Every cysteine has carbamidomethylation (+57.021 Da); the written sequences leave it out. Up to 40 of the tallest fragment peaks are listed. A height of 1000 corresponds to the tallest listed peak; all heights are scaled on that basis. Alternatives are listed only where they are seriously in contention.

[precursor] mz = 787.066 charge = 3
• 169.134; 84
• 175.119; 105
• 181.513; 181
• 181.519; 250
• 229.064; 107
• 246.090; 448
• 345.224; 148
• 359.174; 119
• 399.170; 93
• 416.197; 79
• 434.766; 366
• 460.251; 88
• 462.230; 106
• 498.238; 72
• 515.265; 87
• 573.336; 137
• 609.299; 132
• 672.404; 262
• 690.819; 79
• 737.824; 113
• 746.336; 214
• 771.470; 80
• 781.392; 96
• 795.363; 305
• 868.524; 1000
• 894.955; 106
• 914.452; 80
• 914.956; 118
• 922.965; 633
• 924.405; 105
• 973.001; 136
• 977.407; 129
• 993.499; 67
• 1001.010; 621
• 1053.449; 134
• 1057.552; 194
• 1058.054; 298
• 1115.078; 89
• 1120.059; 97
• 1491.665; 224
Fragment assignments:
ion	m/z
y1	175.12
b2-NH3	229.06
b2	246.09
y3	345.22
b3	359.17
b4-NH3	399.17
b4	416.20
y8 2+	434.77
y4	460.25
b5-NH3	498.24
b5	515.27
y5	573.34
y6	672.40
b14-NH3 2+	737.82
b14 2+	746.34
y7	771.47
precursor-NH3 3+	781.39
y8	868.52
y17-NH3 2+	914.45
y17-NH3 2+ 13C	914.96
y17 2+	922.97
y19 2+	1001.01
y20 2+	1057.55
y20 2+ 13C	1058.05
b14	1491.67
Best match: MNLGVGAYRDDNGQPVVLDAVR (confidence 0.99)
Formula: C100H163N31O33S; Calculated monoisotopic mass: 2358.1750 Da; Matched intensity: 74%; Bond coverage: 11 of 21; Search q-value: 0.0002; Organism: Chlamydomonas reinhardtii; Measured neutral mass: 2358.176 Da; Residues whose order the peaks leave open: M1-N2, G6-Q14, A20-V21

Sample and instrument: organism=Chlamydomonas reinhardtii. Conditions of this sample: strain: CC-4422 (dhc1b-3, mt+); genotype: dhc1b-3 temperature-sensitive dynein-2 heavy chain mutant; material: cilia; treatment: 34 °C for 10 hours, in situ DSSO cross-linking; medium: Tris-acetate-phosphate (TAP); extract: DSSO cross-linked peptides, size exclusion chromatography fraction; fraction: SEC C4. Digestion enzyme: trypsin. Measured on Orbitrap Eclipse.